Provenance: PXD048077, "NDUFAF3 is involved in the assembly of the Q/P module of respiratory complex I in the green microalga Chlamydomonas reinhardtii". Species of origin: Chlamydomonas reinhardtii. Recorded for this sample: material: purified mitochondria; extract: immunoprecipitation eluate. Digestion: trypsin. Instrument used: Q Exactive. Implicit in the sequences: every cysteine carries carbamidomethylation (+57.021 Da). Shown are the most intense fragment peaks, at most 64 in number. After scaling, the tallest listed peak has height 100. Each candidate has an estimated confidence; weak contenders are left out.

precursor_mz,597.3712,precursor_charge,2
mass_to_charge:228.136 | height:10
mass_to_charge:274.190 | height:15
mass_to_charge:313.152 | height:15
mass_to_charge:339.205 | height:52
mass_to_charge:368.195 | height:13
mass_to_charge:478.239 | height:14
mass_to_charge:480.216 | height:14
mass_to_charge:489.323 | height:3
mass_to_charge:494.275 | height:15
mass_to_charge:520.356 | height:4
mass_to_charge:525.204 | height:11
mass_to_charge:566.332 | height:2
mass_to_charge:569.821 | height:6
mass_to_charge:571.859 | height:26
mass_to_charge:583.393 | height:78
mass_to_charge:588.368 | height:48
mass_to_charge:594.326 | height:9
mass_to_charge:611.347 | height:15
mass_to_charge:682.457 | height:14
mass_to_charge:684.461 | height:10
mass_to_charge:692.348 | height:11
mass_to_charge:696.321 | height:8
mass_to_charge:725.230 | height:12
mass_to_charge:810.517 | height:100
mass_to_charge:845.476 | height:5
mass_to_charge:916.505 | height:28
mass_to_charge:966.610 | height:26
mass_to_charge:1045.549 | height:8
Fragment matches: y2 at 274.190, y5 at 583.393, y6 at 682.457, y7 at 810.517, y9 at 966.610, b2 at 228.136, b6 at 611.347, b5-H2O at 494.275, b6-NH3 at 594.326, precursor-H2O(2+) at 588.368
Suggested sequence: QVGVQVPLVVR
Match probability: 0.99
Monoisotopic mass: 1192.7292 Da
Mass error: -1.1 ppm
Matched intensity: 58%
Bonds covered: 5 of 10
Protein's organism: Chlamydomonas reinhardtii
Observed mass: 1192.728 Da
Stretches of unproven order: Q1-V2, G3-V4, P7-V9, V10-R11